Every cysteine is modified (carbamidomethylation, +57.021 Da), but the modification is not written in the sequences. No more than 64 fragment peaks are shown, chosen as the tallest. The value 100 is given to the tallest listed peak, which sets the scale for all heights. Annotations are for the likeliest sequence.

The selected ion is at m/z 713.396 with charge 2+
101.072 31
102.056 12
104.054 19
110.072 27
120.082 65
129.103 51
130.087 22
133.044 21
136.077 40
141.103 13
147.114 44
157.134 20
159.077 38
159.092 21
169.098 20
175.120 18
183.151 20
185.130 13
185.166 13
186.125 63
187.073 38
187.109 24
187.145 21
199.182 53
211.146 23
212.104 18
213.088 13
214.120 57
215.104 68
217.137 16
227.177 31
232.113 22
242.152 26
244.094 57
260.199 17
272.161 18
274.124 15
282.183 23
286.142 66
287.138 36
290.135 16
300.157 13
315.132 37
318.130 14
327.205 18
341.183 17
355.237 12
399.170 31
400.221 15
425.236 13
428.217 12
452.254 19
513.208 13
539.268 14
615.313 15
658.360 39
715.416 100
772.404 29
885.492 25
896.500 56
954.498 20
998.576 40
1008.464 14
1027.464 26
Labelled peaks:
ion	m/z
y1	147.114
y2	260.199
y5	658.360
y6	772.404
y7	885.492
y8	998.576
b2	187.073
b3	244.094
b4	315.132
b5	428.217
y1-18	129.103
y1-17	130.087
a2	159.077
a4	287.138
a5	400.221
internal GAI	242.152
internal GAIL	355.237
internal PWD	399.170
immonium E	102.056
immonium W	159.092
Putative peptide: GEGAILINPWDIK (confident, 99%)
Modified residues: none
Molecular formula: C66H104N16O19
Share of listed intensity explained: 33%
Species: Candida albicans
Precursor neutral mass: 1424.777 Da

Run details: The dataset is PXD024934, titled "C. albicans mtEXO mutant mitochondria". Sample organism: Candida albicans. Recorded for this sample: material: isolated mitochondria; extract: FASP trypsin digest. Enzymatic digestion was performed using trypsin. Peptides were fragmented with HCD and the spectra were recorded on LTQ Orbitrap Elite.